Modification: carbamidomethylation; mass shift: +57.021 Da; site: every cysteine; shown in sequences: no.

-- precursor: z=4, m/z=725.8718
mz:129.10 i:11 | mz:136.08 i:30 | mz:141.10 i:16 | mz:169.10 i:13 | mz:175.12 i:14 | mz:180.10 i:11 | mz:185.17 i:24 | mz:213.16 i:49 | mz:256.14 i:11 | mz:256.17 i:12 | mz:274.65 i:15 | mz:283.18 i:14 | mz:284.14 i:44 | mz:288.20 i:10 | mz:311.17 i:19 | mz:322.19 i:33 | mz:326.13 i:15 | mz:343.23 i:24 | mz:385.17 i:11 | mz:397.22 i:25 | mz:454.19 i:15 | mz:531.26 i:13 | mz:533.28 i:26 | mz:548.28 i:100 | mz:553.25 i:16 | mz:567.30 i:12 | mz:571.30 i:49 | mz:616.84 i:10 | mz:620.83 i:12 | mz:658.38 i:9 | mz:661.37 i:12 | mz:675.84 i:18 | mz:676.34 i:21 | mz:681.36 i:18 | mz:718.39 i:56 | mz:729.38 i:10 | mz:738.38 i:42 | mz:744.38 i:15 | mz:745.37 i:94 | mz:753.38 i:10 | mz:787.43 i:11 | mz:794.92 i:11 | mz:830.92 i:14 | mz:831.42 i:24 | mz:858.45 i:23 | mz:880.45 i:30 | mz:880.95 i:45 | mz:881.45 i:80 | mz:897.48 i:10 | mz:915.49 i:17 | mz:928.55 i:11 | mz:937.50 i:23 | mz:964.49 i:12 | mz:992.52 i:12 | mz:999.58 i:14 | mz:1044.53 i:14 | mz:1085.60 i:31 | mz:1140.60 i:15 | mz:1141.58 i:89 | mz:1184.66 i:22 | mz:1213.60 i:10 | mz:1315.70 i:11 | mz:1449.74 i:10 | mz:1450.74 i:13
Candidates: {"MGHQVTVFEALHVPGGVLM[Oxidation]YGIPEFR": "99%"}
Modifications: oxidation on M19
Formula: C133H202N34O35S2
Calculated monoisotopic mass: 2899.4513 Da
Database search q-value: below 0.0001
Observed mass: 2899.458 Da
Peak identities: 136.08 (immonium Y) | 175.12 (y1) | 185.17 (int VL-CO) | 213.16 (int VL) | 274.65 (y4²⁺) | 311.17 (int VPGG) | 322.19 (y2) | 326.13 (b3) | 454.19 (b4) | 531.26 (y4-NH3) | 548.28 (y4) | 553.25 (b5) | 571.30 (y9²⁺) | 620.83 (y10²⁺) | 661.37 (y5) | 675.84 (b12²⁺) | 676.34 (b12²⁺ M+1) | 718.39 (y6) | 753.38 (b7) | 830.92 (b16²⁺) | 831.42 (b16²⁺ M+1) | 880.45 (b17²⁺) | 880.95 (b17²⁺ M+1) | 881.45 (y7) | 964.49 (y8-CH4SO) | 1141.58 (y9) | 1213.60 (b11) | 1449.74 (b13) | 1450.74 (precursor²⁺)

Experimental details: The sample was obtained from Moorella thermoacetica ATCC 39073. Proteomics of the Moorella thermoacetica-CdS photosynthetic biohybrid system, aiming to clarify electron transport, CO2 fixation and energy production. The sample: strain: ATCC 39073. enzyme=trypsin. Acquisition details: instrument Orbitrap Fusion Lumos, fragmentation HCD.